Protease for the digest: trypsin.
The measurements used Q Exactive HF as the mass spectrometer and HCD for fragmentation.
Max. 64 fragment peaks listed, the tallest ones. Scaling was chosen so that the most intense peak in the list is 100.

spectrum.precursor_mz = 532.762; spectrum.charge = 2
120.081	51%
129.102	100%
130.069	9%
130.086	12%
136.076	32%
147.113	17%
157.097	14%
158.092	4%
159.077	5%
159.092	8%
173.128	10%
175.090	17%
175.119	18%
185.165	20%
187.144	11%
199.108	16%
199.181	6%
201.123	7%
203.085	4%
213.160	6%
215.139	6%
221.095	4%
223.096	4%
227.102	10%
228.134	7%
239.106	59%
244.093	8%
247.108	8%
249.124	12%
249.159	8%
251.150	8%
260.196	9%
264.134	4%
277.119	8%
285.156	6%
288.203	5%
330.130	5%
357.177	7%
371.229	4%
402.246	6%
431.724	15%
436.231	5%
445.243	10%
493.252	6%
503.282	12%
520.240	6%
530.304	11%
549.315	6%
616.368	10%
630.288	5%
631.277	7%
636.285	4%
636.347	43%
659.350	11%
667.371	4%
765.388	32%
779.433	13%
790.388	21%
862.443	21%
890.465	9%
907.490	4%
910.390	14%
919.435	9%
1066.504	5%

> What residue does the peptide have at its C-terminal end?
Residue: arginine (R).

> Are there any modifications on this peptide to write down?
No, there is none to report.

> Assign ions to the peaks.
  175.119 y1
  436.231 y3
  549.315 y4
  636.347 y5
  765.388 y6
  862.443 y7
  431.724 y7++
  203.085 b2
  158.092 y1-NH3
  175.090 a2
  120.081 immonium F

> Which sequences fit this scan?
MAPESINFR (prob. 99%)

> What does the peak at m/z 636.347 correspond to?
mz=636.347; ion=y5; description=the last 5 residues (SINFR), charge 1+

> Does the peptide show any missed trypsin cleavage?
It has none.